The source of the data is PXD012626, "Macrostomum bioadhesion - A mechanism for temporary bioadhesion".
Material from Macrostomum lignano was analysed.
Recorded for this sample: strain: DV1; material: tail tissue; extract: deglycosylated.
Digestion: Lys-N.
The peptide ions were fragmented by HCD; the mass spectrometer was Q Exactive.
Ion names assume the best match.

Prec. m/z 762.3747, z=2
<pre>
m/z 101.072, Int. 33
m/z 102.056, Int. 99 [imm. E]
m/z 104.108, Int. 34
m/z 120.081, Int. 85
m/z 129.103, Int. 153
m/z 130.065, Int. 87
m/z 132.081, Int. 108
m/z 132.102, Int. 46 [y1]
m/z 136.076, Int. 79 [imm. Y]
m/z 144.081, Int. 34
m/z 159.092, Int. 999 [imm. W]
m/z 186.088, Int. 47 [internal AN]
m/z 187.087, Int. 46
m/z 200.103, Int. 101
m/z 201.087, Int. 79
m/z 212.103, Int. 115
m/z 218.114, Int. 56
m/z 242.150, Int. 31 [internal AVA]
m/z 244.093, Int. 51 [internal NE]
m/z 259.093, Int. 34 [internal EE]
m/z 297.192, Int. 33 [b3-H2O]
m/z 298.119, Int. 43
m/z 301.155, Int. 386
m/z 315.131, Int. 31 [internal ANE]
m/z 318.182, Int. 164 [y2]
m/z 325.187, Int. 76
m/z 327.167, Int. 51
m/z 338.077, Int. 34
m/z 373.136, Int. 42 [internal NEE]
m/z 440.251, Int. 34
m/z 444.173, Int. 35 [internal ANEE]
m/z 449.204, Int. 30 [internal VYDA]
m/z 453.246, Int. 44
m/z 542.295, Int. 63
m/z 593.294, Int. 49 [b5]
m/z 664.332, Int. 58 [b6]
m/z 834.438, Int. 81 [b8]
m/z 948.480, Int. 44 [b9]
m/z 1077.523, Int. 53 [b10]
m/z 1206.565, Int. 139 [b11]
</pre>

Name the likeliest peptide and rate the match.
KSVYDAVANEEWL (secure, 99%)

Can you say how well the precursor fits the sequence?
The error is +2.9 ppm relative to the theoretical m/z of 762.3725.